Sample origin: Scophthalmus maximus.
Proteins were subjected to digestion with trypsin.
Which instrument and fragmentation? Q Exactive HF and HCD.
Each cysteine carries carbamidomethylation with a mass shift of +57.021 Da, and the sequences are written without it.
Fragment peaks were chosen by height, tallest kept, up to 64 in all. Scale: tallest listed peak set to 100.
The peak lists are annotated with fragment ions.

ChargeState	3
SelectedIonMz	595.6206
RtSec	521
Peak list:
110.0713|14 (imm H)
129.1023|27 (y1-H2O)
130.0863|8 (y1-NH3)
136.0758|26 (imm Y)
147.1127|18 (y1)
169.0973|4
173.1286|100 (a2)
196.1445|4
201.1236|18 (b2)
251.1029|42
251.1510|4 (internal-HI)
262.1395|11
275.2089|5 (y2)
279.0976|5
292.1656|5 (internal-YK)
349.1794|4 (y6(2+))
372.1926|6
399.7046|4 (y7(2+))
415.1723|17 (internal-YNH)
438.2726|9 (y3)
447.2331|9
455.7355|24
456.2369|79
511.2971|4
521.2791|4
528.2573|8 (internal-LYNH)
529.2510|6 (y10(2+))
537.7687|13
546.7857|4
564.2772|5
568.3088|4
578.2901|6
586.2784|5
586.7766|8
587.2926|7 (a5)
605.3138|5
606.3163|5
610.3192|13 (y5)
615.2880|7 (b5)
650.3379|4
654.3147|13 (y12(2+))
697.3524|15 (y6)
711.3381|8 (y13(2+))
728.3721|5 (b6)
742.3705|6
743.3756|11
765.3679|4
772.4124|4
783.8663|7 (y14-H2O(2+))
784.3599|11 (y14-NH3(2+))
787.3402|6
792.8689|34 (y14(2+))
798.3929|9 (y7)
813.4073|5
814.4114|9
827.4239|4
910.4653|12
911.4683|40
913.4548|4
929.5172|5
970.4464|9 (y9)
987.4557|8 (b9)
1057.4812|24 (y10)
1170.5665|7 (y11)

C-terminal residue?
K, lysine.

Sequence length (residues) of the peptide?
16 amino acid residues.

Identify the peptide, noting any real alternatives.
SLYNHISGDTSGDYKK 0.99
Looks chimeric with: DYPAHTLEDK (2+, m/z 594.78): y2 262.14, b2 279.10, y5 605.31, y6 742.37, y7 813.41, y8 910.47